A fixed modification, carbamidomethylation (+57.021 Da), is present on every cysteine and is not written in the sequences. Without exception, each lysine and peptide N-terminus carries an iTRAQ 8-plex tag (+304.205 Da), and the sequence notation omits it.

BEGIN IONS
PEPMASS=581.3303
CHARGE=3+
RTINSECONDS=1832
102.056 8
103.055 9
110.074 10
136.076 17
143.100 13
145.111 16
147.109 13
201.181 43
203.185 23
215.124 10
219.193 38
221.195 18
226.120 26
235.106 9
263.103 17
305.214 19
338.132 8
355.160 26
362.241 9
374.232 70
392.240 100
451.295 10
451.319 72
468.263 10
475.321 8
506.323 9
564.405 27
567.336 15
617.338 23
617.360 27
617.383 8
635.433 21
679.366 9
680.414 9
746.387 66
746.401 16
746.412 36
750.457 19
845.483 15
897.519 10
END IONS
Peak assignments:
m/z 392.240: b(1)
m/z 451.319: y(1)
m/z 617.360: b(3)
m/z 564.405: y(2)
m/z 355.160: int(PQE)
m/z 635.433: y(3)
m/z 305.214: tag ion
m/z 750.457: y(4)
m/z 746.401: b(4)
m/z 845.483: b(5)
m/z 897.519: y(5)
m/z 102.056: immonium E
Sequence: SPQEVFDALK (0.99)
Molecular formula: C65[13C]14H128N18[15N]2O23 | Bonds covered: 8 of 9 | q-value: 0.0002 | Observed mass: 1740.969 Da

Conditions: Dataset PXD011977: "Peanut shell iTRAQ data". The sample comes from Arachis hypogaea. Sample conditions: run type: fraction series; material: shell; extract: high-pH reversed-phase peptide fraction; itraq channels: mixed treatment conditions. The sample was digested using trypsin. Source instrument: TripleTOF 5600.